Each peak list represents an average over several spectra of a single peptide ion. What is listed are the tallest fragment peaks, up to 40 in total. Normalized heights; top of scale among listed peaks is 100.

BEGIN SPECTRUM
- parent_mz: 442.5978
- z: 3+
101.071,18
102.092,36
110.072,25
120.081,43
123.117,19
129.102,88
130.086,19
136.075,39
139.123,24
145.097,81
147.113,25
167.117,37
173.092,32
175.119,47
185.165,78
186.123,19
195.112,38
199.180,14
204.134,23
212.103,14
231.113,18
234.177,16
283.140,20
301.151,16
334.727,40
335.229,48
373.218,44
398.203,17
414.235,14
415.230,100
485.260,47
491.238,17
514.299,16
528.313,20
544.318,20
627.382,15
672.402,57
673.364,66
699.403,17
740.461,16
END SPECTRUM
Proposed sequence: TADGKIIVIPNGK
Estimated confidence: 0.99
Theoretical neutral mass: 1324.7715 Da
Matched intensity: 37%
Cleavages seen: 7 of 12
Taxon: Escherichia coli
Ions assigned:
ion	m/z
y1	147.113
y2	204.134
y4	415.230
y5	528.313
y6	627.382
y7	740.461
b2	173.092
b7	699.403
y1-H2O	129.102
y1-NH3	130.086
y2-H2O	186.123
y3-NH3	301.151
y4-NH3	398.203
a2	145.097
internal DGKI	414.235

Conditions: The sample is from Escherichia coli. The fragments were produced by HCD.